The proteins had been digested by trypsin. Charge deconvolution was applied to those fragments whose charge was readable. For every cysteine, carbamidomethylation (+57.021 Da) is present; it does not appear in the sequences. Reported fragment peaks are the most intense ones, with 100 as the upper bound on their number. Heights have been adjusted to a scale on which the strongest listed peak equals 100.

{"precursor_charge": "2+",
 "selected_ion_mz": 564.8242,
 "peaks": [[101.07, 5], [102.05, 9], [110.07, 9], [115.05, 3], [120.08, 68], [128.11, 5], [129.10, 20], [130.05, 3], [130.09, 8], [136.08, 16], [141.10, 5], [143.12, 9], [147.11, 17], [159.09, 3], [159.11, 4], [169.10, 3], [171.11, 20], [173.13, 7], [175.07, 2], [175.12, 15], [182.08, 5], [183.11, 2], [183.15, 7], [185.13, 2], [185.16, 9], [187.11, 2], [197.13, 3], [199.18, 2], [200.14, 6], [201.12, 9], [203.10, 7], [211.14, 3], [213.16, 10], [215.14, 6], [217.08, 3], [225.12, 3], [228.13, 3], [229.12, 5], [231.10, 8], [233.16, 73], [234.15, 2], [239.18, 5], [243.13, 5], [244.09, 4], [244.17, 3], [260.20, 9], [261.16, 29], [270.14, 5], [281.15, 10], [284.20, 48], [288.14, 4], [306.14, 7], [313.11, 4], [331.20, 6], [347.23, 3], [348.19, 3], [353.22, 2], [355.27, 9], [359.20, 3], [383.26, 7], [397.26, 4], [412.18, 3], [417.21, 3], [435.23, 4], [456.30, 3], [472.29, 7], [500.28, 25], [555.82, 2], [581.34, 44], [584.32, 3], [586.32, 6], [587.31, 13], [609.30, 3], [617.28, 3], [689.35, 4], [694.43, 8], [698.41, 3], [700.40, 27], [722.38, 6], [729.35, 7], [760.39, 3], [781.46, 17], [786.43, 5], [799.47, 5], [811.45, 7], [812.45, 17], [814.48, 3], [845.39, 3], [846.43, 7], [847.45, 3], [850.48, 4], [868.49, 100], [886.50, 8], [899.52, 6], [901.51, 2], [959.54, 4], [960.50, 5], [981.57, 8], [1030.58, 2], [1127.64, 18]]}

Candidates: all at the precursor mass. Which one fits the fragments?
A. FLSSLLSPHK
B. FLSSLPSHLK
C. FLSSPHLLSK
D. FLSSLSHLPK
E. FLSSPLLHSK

Choose B, FLSSLPSHLK. Match counts for b and y ions: 8 for A, 11 for B, 9 for C, 9 for D and 8 for E.

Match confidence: 0.99
Annotation:
147.11 → y1
260.20 → y2
397.26 → y3
581.34 → y5
694.43 → y6
781.46 → y7
868.49 → y8
981.57 → y9
261.16 → b2
348.19 → b3
435.23 → b8^2
129.10 → y1-H2O
130.09 → y1-NH3
850.48 → y8-H2O
417.21 → b4-H2O
233.16 → a2
555.82 → prec-H2O^2
173.13 → int LS-CO
175.07 → int SS
183.11 → int LS-H2O
183.15 → int LP-CO
201.12 → int LS
211.14 → int LP
110.07 → Imm-H
120.08 → Imm-F